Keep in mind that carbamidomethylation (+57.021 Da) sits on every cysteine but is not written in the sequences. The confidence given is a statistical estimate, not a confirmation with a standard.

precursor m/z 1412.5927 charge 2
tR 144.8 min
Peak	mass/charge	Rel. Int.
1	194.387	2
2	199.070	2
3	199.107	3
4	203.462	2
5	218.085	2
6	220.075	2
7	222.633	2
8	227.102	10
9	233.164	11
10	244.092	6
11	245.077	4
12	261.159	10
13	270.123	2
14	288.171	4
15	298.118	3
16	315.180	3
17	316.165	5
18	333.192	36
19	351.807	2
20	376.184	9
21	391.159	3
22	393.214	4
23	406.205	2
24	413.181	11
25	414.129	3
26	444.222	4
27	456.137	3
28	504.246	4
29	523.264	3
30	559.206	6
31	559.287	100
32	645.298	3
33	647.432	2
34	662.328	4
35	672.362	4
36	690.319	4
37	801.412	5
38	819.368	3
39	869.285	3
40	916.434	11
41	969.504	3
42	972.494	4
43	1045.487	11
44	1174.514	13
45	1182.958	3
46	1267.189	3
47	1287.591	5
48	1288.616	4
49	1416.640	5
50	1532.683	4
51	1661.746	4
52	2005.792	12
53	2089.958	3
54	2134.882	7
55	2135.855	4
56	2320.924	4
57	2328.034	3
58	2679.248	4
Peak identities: internal-PE-CO = 199.107, internal-PE = 227.102, a2 = 233.164, internal-DQ = 244.092, internal-ED = 245.077, b2 = 261.159, y2-H2O = 315.180, y2-NH3 = 316.165, y2 = 333.192, b3 = 376.184, internal-FDQ = 391.159, internal-PEW = 413.181, y3-H2O = 444.222, b4 = 504.246, y4 = 559.287, a5 = 662.328, y5 = 672.362, b5 = 690.319, y6 = 801.412, b6 = 819.368, y7 = 916.434, y8 = 1045.487, y9 = 1174.514, y10 = 1287.591, y11 = 1416.640, y16 = 2005.792, y17 = 2134.882, y18 = 2320.924
First choice: LFDQWEDN[+0.9840]DEDELEEDELPEWK 80%

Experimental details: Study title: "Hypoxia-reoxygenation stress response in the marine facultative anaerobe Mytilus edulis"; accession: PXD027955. Organism(s): Mytilus edulis. Sample details: material: digestive gland mitochondria; extract: phosphoprotein enrichment; treatment: hypoxia-reoxygenation (10 min anoxia, 15 min reoxygenation). The protease used was trypsin. Mass spectrometer used: Q Exactive.